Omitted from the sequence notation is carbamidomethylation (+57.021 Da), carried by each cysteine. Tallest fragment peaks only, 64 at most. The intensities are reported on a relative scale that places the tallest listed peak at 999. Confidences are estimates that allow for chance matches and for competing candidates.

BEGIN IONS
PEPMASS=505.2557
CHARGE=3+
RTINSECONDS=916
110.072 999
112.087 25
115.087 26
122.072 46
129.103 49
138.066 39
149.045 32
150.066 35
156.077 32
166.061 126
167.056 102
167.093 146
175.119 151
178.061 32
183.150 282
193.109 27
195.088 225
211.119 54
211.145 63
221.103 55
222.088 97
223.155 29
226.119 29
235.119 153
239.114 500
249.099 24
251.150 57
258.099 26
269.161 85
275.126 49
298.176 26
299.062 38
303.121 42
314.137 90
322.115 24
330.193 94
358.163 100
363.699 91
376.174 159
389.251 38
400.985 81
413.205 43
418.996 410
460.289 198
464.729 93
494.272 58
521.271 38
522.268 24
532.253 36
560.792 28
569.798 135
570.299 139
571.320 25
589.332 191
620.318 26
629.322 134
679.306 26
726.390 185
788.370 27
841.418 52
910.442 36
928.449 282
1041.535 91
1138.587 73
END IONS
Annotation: 175.119 (y1 +R), 389.251 (y3 +TL), 460.289 (y4 +A), 589.332 (y5 +E), 726.390 (y6 +H), 363.699 (y6^2+), 841.418 (y7 +D), 928.449 (y8 +S), 464.729 (y8^2+), 1041.535 (y9 +I), 521.271 (y9^2+), 1138.587 (y10 +P), 569.798 (y10^2+), 239.114 (b2 +TH), 376.174 (b3 +H), 788.370 (b7), 571.320 (y5-H2O), 910.442 (y8-H2O), 560.792 (y10-H2O^2+), 629.322 (y11-H2O^2+), 221.103 (b2-H2O), 358.163 (b3-H2O), 211.119 (a2), 183.150 (internal PI-CO), 211.145 (internal PI), 235.119 (internal HP), 275.126 (internal HH), 298.176 (internal PIS), 413.205 (internal PISD), 679.306 (internal PISDHE), 110.072 (Imm-H), 112.087 (Imm-R-NH3), 570.299 (y10^2+ iso1)
Top candidate: THHPISDHEATLR
Chance of being right: 50%
Alternative assignments: THHPLSDHEATLR (prob. 50%)
The I/L forms fit the peaks equally well.
Precursor neutral mass: 1512.745 Da

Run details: The sample under study is from Homo sapiens. The study asks why the celiac disease associated HLA-DQ variants DQ2.5, DQ2.2 and DQ7.5 carry different disease risks by comparing the self-peptides they present. HLA-DQ molecules were affinity purified from nine EBV-transformed B-lymphoblastoid cell lines, three per DQ type, and the bound peptides were eluted. Each cell line had two biological experiments, each run in triplicate by LC-MS/MS, for label-free relative quantification and binding motif analysis. Sample details: strain: EBV-transformed B-lymphoblastoid cell line; material: cells; medium: RPMI with 10% fetal calf serum; extract: HLA-DQ bound peptides, anti-DQ affinity purification and acid elution; method: nano-LC C18, Q Exactive data-dependent acquisition, positive mode. Fragmentation by HCD.